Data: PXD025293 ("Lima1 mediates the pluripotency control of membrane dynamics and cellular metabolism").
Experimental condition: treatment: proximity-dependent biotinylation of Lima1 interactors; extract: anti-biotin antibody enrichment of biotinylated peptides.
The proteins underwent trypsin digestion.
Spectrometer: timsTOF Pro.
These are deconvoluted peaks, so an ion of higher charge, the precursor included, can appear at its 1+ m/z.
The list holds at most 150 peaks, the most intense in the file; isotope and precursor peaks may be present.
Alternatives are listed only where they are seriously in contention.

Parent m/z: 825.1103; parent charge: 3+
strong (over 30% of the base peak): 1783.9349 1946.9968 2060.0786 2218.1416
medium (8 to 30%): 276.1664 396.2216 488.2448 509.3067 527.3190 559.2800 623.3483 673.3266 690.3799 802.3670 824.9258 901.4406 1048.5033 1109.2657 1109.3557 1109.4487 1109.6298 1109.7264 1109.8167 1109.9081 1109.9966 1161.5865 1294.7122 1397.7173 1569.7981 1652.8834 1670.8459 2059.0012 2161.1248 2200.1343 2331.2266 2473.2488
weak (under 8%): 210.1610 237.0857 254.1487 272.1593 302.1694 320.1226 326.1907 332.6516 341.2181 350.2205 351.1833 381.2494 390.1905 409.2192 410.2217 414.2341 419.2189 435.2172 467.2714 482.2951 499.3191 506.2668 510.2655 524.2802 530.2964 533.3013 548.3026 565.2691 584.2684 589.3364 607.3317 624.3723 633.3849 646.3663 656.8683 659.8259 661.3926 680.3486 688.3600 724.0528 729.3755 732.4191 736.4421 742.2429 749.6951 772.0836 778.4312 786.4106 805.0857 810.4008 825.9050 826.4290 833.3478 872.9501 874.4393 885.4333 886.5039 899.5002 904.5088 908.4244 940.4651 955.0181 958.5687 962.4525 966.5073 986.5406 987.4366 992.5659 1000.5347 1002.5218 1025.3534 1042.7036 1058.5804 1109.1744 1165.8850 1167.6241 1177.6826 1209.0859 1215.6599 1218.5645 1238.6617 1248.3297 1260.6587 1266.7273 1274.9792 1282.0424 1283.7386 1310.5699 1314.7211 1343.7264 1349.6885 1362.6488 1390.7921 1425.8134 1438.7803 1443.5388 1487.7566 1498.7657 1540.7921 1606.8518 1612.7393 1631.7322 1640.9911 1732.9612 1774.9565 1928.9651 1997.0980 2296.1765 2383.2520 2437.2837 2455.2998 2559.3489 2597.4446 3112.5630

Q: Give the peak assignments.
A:
* 276.1664 = y2 +TR
* 488.2448 = y4 +PD
* 559.2800 = y5 +A
* 673.3266 = y6 +N
* 802.3670 = y7 +E
* 901.4406 = y8 +V
* 1048.5033 = y9 +F
* 1161.5865 = y10 +I
* 1260.6587 = y11 +V
* 1397.7173 = y12 +H
* 1498.7657 = y13 +T
* 1569.7981 = y14 +A
* 1670.8459 = y15 +T
* 1783.9349 = y16 +L
* 1946.9968 = y17 +Y
* 2060.0786 = y18 +L
* 2161.1248 = y19 +T
* 2218.1416 = y20 +G
* 2331.2266 = y21 +L
* 414.2341 = b5
* 527.3190 = b6 +L
* 690.3799 = b7 +Y
* 904.5088 = b9 +LT
* 607.3317 = b12++ +ATH
* 656.8683 = b13++ +V
* 1425.8134 = b14 +I
* 1928.9651 = y17-H2O
* 2200.1343 = y20-H2O
* 396.2216 = b5-H2O
* 509.3067 = b6-H2O
* 886.5039 = b9-H2O
* 1058.5804 = b11-H2O
* 1294.7122 = b13-H2O
* 254.1487 = int(LGT-H2O)
* 272.1593 = int(LGT)
* 350.2205 = int(HVI)
* 409.2192 = int(ATHV)

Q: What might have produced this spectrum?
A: AALGTLYLTATHVIFVENAPDTR (99%)